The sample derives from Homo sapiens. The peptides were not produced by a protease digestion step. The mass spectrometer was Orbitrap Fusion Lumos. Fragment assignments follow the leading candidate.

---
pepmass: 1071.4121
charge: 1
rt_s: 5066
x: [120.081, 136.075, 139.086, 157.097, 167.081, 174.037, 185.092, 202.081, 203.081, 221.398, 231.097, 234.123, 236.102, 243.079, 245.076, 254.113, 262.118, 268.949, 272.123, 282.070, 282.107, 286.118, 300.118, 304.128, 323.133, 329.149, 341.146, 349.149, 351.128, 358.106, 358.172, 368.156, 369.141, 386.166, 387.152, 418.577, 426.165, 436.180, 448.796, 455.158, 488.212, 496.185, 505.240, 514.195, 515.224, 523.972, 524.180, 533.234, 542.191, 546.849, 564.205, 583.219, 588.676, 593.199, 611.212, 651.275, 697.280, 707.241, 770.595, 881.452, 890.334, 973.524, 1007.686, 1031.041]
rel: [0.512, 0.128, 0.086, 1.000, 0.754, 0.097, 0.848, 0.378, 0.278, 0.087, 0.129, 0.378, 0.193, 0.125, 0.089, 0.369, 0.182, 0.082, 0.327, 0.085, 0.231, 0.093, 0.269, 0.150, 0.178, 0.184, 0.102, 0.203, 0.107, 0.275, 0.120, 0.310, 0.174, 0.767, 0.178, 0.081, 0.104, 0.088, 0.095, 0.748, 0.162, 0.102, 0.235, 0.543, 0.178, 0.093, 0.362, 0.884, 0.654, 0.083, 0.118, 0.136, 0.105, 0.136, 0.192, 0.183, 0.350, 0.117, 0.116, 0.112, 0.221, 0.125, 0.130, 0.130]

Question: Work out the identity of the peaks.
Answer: y2 +FY (329.149); b2 +(pyro)-QM (243.079); b3 +D (358.106); b4 +P (455.158); b5 +S (542.191); b8 +SNF (890.334); y6-NH3 (697.280); b5-H2O (524.180); b6-H2O (611.212); a5 (514.195); internal PSS-H2O (254.113); internal PSS (272.123); internal DPS-H2O (282.107); internal DPS (300.118); internal SNF (349.149); internal PSSN (386.166); internal DPSS (387.152); internal SSNF (436.180); internal PSSNF (533.234); imm. F (120.081); imm. Y (136.075)

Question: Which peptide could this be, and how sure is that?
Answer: (pyro)-QMDPSSNFY (prob. 0.99)

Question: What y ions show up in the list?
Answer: y2.

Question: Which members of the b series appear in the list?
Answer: b2, b3, b4, b5 and b8.

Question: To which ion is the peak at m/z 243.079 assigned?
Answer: m/z 243.079 = b2; the first 2 residues (QM), charge 1+.

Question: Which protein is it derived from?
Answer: Ras-GEF domain-containing family member 1B (RASGEF1B, Q0VAM2), residues 338 to 346.